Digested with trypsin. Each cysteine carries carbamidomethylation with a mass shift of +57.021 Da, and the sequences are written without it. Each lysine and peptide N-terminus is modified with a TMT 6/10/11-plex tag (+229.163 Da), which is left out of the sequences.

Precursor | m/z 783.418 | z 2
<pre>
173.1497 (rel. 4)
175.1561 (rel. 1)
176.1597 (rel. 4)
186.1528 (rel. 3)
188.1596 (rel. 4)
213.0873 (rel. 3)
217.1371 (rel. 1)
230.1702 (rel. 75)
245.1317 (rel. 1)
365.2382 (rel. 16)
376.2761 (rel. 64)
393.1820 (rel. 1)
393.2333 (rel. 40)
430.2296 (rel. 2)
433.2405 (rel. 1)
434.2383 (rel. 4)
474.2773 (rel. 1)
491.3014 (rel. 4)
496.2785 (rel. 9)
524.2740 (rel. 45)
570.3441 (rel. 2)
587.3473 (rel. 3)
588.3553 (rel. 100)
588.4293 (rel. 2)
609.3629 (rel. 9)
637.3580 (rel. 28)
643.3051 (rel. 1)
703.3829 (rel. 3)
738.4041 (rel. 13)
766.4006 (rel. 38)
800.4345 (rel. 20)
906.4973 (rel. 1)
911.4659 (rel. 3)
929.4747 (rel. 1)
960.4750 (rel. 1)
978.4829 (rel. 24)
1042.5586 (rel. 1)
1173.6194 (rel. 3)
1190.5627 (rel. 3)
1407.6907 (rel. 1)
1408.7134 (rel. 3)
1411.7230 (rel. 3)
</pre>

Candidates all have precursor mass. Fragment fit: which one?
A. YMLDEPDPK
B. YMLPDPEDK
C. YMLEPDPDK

YMLEPDPDK (C). How many b and y ions does each candidate match? 10 for A, 9 for B and 13 for C.

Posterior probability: 0.99
Peak labels:
- y3+, 588.3553
- intact tag, 230.1702
- y1+, 376.2761
- b2+, 524.2740
- b1+, 393.2333
- b4+, 766.4006
- b3+, 637.3580
- b6+, 978.4829
- y5+, 800.4345
- a1+, 365.2382
- a4+, 738.4041
- a2+, 496.2785
- a3+, 609.3629
- y2+, 491.3014
- internal PD, 213.0873
- y6-H2O+, 911.4659
- y4+, 703.3829
- b8+, 1190.5627
- y3-H2O+, 570.3441
- internal ML, 245.1317
- b6-H2O+, 960.4750
- y7+, 1042.5586
- y6+, 929.4747
- internal ML-CO, 217.1371
- y2-NH3+, 474.2773